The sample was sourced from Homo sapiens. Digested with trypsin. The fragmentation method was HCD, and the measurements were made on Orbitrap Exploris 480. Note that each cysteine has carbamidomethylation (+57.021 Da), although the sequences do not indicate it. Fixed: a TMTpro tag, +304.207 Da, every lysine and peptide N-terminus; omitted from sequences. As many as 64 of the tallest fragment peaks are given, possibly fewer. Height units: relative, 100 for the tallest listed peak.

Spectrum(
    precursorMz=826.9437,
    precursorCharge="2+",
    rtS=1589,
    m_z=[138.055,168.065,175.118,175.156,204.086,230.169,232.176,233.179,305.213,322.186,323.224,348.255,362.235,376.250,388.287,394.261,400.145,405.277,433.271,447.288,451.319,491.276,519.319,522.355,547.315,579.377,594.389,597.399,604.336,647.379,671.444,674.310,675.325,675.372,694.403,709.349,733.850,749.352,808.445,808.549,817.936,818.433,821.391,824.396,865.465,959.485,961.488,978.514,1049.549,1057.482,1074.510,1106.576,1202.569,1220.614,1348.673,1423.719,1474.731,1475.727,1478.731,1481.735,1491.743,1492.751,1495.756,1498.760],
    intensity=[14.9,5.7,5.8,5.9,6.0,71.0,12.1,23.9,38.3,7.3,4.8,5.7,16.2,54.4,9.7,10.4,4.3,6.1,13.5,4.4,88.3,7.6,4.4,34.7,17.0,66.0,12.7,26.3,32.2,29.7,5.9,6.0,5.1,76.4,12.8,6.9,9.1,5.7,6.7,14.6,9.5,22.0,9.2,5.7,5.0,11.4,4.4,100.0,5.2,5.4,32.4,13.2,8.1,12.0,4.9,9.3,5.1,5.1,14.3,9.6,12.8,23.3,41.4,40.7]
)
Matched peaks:
m/z 978.514: y7
m/z 451.319: y1
m/z 675.372: b5
m/z 579.377: y3
m/z 305.213: cleaved tag
m/z 522.355: y2
m/z 1074.510: b9
m/z 604.336: b4
m/z 647.379: a5
m/z 818.433: parent-NH3++
m/z 547.315: b3
m/z 362.235: b1
m/z 433.271: b2
m/z 1106.576: y9
m/z 694.403: y4
m/z 1220.614: y10
m/z 959.485: b8
m/z 817.936: parent-H2O++
m/z 1202.569: b11
m/z 808.445: y5
m/z 405.277: a2
m/z 1057.482: b9-NH3
m/z 1049.549: y8
m/z 865.465: y6
m/z 519.319: a3
m/z 961.488: y7-NH3
m/z 400.145: internal P[Oxidation]GND
Plausible peptides:
- GANGAP[Oxidation]GNDGAK (very likely)
Modifications: oxidation on P6; Error: -2.8 ppm; Share of listed intensity explained: 56%; Backbone bonds with an ion: 11 of 11; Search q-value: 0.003; Protein: Collagen alpha-1(I) chain (COL1A1, P02452); Residues: 698-709; Taxon: Homo sapiens; Precursor neutral mass: 1651.873 Da; Stretches of unproven order: none